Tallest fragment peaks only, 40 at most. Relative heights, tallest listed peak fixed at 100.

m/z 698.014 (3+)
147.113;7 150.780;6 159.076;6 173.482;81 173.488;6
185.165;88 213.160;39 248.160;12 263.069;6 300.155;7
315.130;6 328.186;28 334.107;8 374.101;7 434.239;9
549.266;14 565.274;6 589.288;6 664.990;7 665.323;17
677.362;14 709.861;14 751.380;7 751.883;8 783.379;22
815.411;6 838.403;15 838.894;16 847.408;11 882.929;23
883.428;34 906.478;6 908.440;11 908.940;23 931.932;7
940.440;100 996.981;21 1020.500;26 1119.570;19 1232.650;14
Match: VLDAQM(ox)DALVDEVKDWTK (confidence 99%)
PTMs: oxidation on M6
Molecular formula: C91H146N22O32S
Calculated mass: 2091.0194 Da
Share of listed intensity explained: 84%
Bonds covered: 14 of 17
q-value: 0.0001
Protein match: Chloroplast triosephosphate isomerase (TIM, Q5S7Y5)
Residues: 170-187
Protein's organism: Chlamydomonas reinhardtii
Explained peaks: 940.440 y16 2+, 185.165 a2, 213.160 b2, 883.428 y15 2+ isotope, 328.186 b3, 1020.500 y8, 908.940 y16-CH4SO 2+ isotope, 882.929 y15 2+, 783.379 y13 2+, 996.981 y17 2+, 1119.570 y9, 665.323 y17 3+ isotope, 838.894 y14-NH3 2+, 838.403 y14-H2O 2+, 1232.650 y10, 549.266 y4, 709.861 y12 2+, 677.362 y5, 248.160 y2, 908.440 y16-CH4SO 2+, 847.408 y14 2+, 434.239 y3, 334.107 int M(ox)DA, 751.883 y13-CH4SO 2+ isotope, 751.380 y13-CH4SO 2+, 664.990 y17 3+, 931.932 y16-NH3 2+, 147.113 y1, 300.155 int LDA, 815.411 y14-CH4SO 2+, 263.069 int M(ox)D, 315.130 int DAQ

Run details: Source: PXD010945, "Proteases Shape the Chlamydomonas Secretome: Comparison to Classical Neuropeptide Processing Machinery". Source organism: Chlamydomonas reinhardtii. Sample details: material: soluble secretome of mating gametes; extract: SDS-PAGE gel slice, tryptic digest. Protein digestion was performed with trypsin. Tandem mass spectra were obtained on Orbitrap Fusion by means of HCD fragmentation.